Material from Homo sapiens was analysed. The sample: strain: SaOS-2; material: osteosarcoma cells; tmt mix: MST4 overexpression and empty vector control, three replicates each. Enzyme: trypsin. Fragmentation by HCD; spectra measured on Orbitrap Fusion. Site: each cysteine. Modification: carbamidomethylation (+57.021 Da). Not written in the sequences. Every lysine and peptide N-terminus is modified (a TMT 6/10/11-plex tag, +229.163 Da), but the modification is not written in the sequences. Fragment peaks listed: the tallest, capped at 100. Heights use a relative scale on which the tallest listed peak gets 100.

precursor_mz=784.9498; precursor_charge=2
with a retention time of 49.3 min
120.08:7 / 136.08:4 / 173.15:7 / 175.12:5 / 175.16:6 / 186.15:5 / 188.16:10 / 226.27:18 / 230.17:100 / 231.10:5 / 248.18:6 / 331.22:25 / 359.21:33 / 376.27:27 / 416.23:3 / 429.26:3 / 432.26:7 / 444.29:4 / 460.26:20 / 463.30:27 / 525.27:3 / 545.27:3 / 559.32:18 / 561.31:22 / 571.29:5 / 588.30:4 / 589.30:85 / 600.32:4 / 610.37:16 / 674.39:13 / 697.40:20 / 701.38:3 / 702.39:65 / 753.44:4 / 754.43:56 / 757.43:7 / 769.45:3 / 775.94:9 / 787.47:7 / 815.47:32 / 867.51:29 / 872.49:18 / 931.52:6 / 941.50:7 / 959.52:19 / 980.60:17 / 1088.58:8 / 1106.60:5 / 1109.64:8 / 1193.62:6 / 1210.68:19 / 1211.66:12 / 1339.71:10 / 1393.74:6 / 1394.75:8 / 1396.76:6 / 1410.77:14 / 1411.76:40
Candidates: {"ETELLGSFSK": "99%"}
PTMs: only the fixed ones; Formula: C65[13C]8H119N13[15N]2O22; Theoretical neutral mass: 1567.8863 Da; Mass error: -0.8 ppm; Share of listed intensity explained: 76%; Cleavages seen: 9 of 9; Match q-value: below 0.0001; Species: Homo sapiens; Residues whose order the peaks leave open: none
Peaks accounted for: 120.08 Imm-F, 230.17 whole tag, 231.10 internal TE, 331.22 a1, 359.21 b1, 376.27 y1, 432.26 a2, 460.26 b2, 463.30 y2, 561.31 a3, 571.29 b3-H2O, 589.30 b3, 610.37 y3, 674.39 a4, 697.40 y4, 702.39 b4, 754.43 y5, 775.94 precursor-H2O^2, 787.47 a5, 815.47 b5, 867.51 y6, 872.49 b6, 941.50 b7-H2O, 959.52 b7, 980.60 y7, 1088.58 b8-H2O, 1106.60 b8, 1109.64 y8, 1193.62 b9, 1210.68 y9